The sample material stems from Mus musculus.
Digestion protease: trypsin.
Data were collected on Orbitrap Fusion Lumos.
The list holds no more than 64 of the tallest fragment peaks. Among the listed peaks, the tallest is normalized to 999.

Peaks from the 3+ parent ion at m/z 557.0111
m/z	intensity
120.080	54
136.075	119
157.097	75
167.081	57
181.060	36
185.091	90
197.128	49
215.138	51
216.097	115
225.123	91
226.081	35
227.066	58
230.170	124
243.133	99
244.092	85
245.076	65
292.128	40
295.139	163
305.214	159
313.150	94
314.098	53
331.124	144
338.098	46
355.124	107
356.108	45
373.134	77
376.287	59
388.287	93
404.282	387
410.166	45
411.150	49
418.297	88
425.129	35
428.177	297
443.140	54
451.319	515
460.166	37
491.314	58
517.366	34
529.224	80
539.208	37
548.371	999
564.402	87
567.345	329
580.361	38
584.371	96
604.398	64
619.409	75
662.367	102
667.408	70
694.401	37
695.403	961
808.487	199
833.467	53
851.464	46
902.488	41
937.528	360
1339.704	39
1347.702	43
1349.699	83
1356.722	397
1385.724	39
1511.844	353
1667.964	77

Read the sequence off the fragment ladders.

From precursor m/z 557.0111 and charge 3+, the neutral mass comes to 1668.011 Da.

Stepping through the y ions from the C-terminus, beginning from water plus a proton (19.018):
y1 451.319: +432.301 = K(+304.21)
y2 548.371: +97.052 = P
y3 619.409: +71.038 = A
Subtracting the last y ion from MH+: 1049.61 = an unread stretch

b series read N-terminus first; origin at a proton (1.007):
b1 404.282: +403.275 = V with the terminal +304.21
b2 567.345: +163.063 = Y
b3 695.403: +128.058 = Q
b4 808.487: +113.084 = L/I
b5 937.528: +129.041 = E

Joining the ladders at b 937.528 and y 619.409: 113.09 = L/I

Peptide matched to the spectrum: [TMTpro]-VYQIELAPK[TMTpro], computed mass 1668.011 Da. The steps do not tell L from I, so the letters chosen there are not shown by the ladders.

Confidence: very high, 99%
Matched peaks:
m/z 136.075: immonium Y
m/z 215.138: int. IE-CO
m/z 225.123: int. IE-H2O
m/z 243.133: int. IE
m/z 292.128: int. YQ
m/z 305.214: tag ion
m/z 376.287: a1
m/z 404.282: b1
m/z 451.319: y1
m/z 548.371: y2
m/z 567.345: b2
m/z 619.409: y3
m/z 667.408: a3
m/z 695.403: b3
m/z 808.487: b4
m/z 937.528: b5